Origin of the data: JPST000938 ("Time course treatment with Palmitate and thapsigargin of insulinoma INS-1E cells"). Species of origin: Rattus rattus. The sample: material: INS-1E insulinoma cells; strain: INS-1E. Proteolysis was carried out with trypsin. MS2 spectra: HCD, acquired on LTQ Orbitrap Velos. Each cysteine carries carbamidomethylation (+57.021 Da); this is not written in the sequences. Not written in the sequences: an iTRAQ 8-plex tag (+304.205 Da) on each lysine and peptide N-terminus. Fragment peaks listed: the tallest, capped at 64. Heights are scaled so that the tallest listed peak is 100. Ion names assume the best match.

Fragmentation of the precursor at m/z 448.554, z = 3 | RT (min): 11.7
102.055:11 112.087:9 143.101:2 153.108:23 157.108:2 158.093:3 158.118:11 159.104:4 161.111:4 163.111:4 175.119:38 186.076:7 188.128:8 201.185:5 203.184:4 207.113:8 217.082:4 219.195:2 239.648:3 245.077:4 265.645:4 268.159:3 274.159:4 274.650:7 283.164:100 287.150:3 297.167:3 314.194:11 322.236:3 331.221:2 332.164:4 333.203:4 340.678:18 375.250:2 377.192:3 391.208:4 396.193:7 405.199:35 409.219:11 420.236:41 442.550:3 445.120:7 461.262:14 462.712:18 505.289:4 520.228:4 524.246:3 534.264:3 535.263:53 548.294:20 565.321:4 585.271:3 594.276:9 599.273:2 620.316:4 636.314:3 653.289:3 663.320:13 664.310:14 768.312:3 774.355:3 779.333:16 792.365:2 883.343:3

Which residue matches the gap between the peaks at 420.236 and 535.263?
The gap is 115.027, which matches aspartate (D), residue mass 115.027.

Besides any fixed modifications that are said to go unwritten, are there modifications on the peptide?
No, none.

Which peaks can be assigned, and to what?
175.119 → y1
331.221 → y2
239.648 → y3²⁺
565.321 → y4
283.164 → y4²⁺
340.678 → y5²⁺
405.199 → y6²⁺
462.712 → y7²⁺
420.236 → b1
535.263 → b2
664.310 → b3
779.333 → b4
585.271 → b7²⁺
157.108 → y1-H2O
158.093 → y1-NH3
314.194 → y2-NH3
461.262 → y3-NH3
548.294 → y4-NH3
274.159 → y4-H2O²⁺
274.650 → y4-NH3²⁺
663.320 → y5-NH3
332.164 → y5-NH3²⁺
792.365 → y6-NH3
396.193 → y6-H2O²⁺
636.314 → a3
442.550 → parent-H2O³⁺
217.082 → internal-DE-CO
245.077 → internal-DE
391.208 → internal-SFR
102.055 → immonium E
112.087 → immonium R-NH3

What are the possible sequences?
DDEDSFRR - very strong